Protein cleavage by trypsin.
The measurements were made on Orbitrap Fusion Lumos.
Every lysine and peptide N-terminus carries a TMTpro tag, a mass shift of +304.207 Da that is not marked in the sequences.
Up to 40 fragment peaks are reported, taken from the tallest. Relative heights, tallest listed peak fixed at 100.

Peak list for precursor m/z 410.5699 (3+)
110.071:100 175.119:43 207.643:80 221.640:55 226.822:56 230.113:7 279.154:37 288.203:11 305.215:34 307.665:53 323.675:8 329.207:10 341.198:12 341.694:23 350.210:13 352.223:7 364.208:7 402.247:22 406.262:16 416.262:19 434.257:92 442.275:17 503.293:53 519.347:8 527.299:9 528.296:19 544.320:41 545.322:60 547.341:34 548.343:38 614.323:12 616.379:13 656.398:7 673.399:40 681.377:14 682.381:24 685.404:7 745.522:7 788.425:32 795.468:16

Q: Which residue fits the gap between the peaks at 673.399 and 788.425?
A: A difference of 115.026 is observed; it matches asparagine (N) with deamidation, residue mass 115.027.

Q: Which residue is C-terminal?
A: Arginine, R.

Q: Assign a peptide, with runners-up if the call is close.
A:
1) HN[Deamidated]GLTQVR 98%

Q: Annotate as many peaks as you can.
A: y1 = 175.119, y3 = 402.247, y4 = 503.293, y5 = 616.379, y6 = 673.399, y7 = 788.425, b1 = 442.275, b1++ = 221.640, b2++ = 279.154, b3 = 614.323, b3++ = 307.665, b4++ = 364.208, b7++ = 528.296, TQ internal = 230.113, H immonium = 110.071, whole tag = 305.215

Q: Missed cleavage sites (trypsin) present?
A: The peptide contains none.

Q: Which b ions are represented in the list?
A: b1, b2, b3, b4 and b7.